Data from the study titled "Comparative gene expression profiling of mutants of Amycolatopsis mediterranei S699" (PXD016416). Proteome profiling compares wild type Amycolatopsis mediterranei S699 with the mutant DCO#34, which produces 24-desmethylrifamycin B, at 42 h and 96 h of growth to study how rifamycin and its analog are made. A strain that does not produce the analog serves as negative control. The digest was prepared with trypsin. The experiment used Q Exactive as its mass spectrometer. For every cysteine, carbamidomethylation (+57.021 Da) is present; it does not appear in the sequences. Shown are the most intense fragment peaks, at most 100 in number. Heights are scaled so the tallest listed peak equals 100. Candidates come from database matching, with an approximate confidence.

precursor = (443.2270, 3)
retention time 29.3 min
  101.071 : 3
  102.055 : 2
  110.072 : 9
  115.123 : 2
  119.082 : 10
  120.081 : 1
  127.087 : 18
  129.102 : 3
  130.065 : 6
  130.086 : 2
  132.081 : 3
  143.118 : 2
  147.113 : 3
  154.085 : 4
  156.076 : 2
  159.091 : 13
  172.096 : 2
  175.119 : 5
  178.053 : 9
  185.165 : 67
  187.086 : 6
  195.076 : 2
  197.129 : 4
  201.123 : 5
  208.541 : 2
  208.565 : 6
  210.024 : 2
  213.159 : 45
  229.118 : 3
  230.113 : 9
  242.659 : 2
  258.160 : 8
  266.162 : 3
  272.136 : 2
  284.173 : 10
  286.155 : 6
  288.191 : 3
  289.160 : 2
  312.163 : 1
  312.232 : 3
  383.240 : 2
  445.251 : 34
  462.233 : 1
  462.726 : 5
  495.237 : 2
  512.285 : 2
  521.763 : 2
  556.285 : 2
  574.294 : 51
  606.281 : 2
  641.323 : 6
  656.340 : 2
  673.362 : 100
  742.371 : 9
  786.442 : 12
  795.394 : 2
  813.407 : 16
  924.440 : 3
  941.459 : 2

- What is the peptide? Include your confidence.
  VWTQATEEVHK (confidence 99%)

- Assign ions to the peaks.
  {"imm Q": 101.07, "imm E": 102.06, "imm H": 110.07, "y1-H2O+": 129.10, "y1-NH3+": 130.09, "y1+": 147.11, "imm W": 159.09, "a2+": 258.16, "y2-H2O+": 266.16, "y2+": 284.17, "b2+": 286.16, "y5-H2O++": 312.16, "y3+": 383.24, "y8-H2O++": 462.23, "y8-NH3++": 462.73, "y4+": 512.29, "y9++": 521.76, "y10-NH3++": 606.28, "y5+": 641.32, "y6+": 742.37, "y7-H2O+": 795.39, "y7+": 813.41, "y8-NH3+": 924.44, "y8+": 941.46}
Likely also present: VLVEGVNR [z=2] - y1+ 175.12, b2+ 213.16, y2+ 289.16, y4+ 445.25, y5+ 574.29, y6+ 673.36, y7+ 786.44